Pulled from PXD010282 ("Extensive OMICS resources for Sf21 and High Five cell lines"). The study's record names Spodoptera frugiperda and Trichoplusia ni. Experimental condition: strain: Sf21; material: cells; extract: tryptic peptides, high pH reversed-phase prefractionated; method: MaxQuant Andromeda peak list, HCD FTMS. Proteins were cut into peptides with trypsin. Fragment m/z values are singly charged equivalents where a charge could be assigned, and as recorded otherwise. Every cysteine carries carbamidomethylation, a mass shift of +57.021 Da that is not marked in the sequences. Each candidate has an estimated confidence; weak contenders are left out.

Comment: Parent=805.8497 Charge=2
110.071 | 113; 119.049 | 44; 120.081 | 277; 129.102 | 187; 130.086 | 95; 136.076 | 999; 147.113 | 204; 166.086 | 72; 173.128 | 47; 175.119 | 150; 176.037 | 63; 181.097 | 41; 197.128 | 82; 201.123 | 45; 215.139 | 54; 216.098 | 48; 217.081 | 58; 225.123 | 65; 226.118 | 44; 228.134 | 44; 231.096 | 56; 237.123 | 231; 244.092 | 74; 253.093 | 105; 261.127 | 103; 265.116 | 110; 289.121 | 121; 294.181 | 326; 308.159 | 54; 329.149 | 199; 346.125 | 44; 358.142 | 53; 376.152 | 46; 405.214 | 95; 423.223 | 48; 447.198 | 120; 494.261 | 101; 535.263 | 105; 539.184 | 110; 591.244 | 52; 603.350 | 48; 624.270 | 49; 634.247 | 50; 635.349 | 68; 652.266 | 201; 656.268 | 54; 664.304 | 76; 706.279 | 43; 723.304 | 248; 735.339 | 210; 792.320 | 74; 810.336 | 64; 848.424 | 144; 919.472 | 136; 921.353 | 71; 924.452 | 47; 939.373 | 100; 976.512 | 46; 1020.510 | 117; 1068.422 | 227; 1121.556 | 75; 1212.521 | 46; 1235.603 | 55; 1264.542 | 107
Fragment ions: y1 (166.086); y2 (329.149); b2 (253.093); b5 (539.184); b6 (652.266); b7 (723.304); b8 (810.336); b9 (939.373); b10 (1068.422); b7-NH3 (706.279); b8-H2O (792.320); b12-H2O (1264.542); a6 (624.270); int(LT-H2O) (197.128); int(LT) (215.139); int(SE) (217.081); int(NL) (228.134); int(TY-CO) (237.123); int(TY) (265.116); int(SEE) (346.125); imm(H) (110.071); imm(F) (120.081); imm(Y) (136.076)
Rank 1: DHDGNLASEELTYF
Reliability: very strong
Runners-up: n/a
Modified residues: none; Elemental formula: C70H99N17O27; Share of listed intensity explained: 50%; Backbone bonds with an ion: 9 of 13; Taxon: Spodoptera frugiperda; Order not shown by the fragments: D1-H2, D3-N5, L11-T12